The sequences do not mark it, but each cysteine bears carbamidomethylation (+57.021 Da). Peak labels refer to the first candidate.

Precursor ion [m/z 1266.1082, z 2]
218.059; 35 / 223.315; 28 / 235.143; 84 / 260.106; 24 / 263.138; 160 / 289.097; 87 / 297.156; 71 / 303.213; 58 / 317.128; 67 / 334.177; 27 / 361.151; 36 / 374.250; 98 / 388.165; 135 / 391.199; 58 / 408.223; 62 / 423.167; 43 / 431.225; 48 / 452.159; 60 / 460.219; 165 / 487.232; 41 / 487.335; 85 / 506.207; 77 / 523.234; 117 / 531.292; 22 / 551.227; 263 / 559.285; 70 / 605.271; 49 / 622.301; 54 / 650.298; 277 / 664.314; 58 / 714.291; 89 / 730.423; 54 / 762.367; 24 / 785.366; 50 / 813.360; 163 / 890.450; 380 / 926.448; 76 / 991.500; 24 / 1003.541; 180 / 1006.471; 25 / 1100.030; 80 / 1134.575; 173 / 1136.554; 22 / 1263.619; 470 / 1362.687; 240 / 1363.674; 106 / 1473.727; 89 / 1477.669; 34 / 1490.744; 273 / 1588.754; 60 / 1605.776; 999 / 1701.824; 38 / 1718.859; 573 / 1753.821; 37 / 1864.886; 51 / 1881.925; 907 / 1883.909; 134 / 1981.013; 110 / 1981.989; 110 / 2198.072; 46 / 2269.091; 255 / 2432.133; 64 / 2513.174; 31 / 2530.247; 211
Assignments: y2 = 303.213 | y3 = 374.250 | y4 = 487.335 | y6 = 730.423 | y7 = 890.450 | y8 = 1003.541 | y9 = 1134.575 | y10 = 1263.619 | y11 = 1362.687 | y12 = 1490.744 | y13 = 1605.776 | y14 = 1718.859 | y15 = 1881.925 | y16 = 1981.013 | y18 = 2198.072 | y19 = 2269.091 | y20 = 2432.133 | b2 = 263.138 | b3 = 334.177 | b4 = 391.199 | b5 = 551.227 | b6 = 650.298 | b7 = 813.360 | b8 = 926.448 | y12-NH3 = 1473.727 | y13-NH3 = 1588.754 | y14-NH3 = 1701.824 | y15-NH3 = 1864.886 | a2 = 235.143 | a5 = 523.234 | a6 = 622.301 | a7 = 785.366 | internal GC = 218.059 | internal CV = 260.106 | internal AGC = 289.097 | internal GCV = 317.128 | internal ICN = 388.165 | internal CVY = 423.167 | internal YAGC = 452.159
Interpretation: VYAGCVYIDQVEMICNELARK
How sure: high
Lower-ranked matches: none found
Modifications: only the fixed ones
Formula: C109H175N29O34S3
Backbone bonds with an ion: 18 of 20
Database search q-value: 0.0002
Source protein: Serine hydroxymethyltransferase (glyA, A0A060HMT8)
Protein positions: 78-98
Neutral mass: 2530.202 Da
Order taken from the database: N16-E17, R20-K21

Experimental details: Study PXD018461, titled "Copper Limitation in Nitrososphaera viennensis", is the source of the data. Sample: Nitrososphaera viennensis EN76. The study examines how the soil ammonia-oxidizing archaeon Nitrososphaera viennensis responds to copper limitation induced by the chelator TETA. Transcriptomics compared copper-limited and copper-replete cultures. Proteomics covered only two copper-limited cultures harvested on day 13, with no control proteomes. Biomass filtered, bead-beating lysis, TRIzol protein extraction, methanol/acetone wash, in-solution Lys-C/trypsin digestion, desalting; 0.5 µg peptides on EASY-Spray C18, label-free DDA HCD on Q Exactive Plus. Recorded for this sample: strain: EN76; material: cells; treatment: copper limitation (TETA chelator); time: 13 days; extract: TRIzol protein extract. Protein cleavage by trypsin. Measured on Q Exactive Plus. Fragment m/z values are singly charged equivalents where a charge could be assigned, and as recorded otherwise.